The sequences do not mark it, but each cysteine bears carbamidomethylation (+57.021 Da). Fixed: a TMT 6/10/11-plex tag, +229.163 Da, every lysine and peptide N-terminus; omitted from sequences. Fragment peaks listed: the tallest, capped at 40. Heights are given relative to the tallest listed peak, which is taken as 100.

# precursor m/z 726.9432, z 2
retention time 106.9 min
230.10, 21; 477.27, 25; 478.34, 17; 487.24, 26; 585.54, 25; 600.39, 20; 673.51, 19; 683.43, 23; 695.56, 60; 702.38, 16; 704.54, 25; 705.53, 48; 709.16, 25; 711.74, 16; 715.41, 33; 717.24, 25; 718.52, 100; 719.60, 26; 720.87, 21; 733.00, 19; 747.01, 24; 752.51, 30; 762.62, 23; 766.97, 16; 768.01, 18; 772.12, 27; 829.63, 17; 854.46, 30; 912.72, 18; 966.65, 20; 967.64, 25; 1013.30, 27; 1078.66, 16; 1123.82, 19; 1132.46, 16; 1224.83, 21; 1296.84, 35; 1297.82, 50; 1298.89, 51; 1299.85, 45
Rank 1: TGVLTQFTK
Estimated probability: 98%
Precursor mass error: -2.4 ppm; Intensity explained: 14%; Cleavages seen: 5 of 8; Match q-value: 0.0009; Protein match: Protocadherin Fat 2 (FAT2, Q9NYQ8)
Matched peaks: 477.27 is y2, 487.24 is b3, 600.39 is b4, 683.43 is b5-18, 752.51 is y4, 829.63 is b6, 966.65 is y6

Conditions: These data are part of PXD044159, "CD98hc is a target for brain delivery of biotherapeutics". Sample origin: Homo sapiens. The protein sample was treated with trypsin for digestion. Peptides were fragmented with CID and the spectra were recorded on Orbitrap Fusion. Low-resolution MS/MS; allow 0.5 m/z on fragment masses.